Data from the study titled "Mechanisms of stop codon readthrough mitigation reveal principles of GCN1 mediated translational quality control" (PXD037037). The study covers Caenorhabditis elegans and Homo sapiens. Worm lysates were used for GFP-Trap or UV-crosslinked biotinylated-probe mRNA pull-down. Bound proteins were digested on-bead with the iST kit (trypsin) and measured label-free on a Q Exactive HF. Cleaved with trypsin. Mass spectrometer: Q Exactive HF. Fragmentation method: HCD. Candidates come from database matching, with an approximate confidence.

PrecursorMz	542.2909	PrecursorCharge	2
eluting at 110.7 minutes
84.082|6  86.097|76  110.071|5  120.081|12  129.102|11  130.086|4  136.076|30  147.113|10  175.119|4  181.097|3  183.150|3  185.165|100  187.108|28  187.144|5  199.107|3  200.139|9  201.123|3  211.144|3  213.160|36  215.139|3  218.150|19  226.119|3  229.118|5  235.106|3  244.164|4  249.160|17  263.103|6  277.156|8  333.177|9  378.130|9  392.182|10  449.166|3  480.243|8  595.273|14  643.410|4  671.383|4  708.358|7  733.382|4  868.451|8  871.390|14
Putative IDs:
1. VIYIDFDAK (very strong, 99%)
Elemental formula: C52H78N10O15; Mass error: +2.2 ppm; Explained intensity: 81%; Backbone bonds with an ion: 7 of 8; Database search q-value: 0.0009; Species: Caenorhabditis elegans; Stretches of unproven order: V1-I2
Assignments:
84.082|6[K-NH3 immonium]  86.097|76[L/I immonium]  110.071|5[unassigned]  120.081|12[F immonium]  129.102|11[y1-H2O]  130.086|4[y1-NH3]  136.076|30[Y immonium]  147.113|10[y1]  175.119|4[unassigned]  181.097|3[unassigned]  183.150|3[unassigned]  185.165|100[a2]  187.108|28[unassigned]  187.144|5[unassigned]  199.107|3[unassigned]  200.139|9[y2-H2O]  201.123|3[y2-NH3]  211.144|3[unassigned]  213.160|36[b2]  215.139|3[unassigned]  218.150|19[y2]  226.119|3[unassigned]  229.118|5[internal ID]  235.106|3[internal DF-CO]  244.164|4[unassigned]  249.160|17[internal IY-CO]  263.103|6[internal DF]  277.156|8[internal IY]  333.177|9[y3]  378.130|9[internal DFD]  392.182|10[internal YID]  449.166|3[internal DFDA]  480.243|8[y4]  595.273|14[y5]  643.410|4[unassigned]  671.383|4[unassigned]  708.358|7[y6]  733.382|4[unassigned]  868.451|8[unassigned]  871.390|14[unassigned]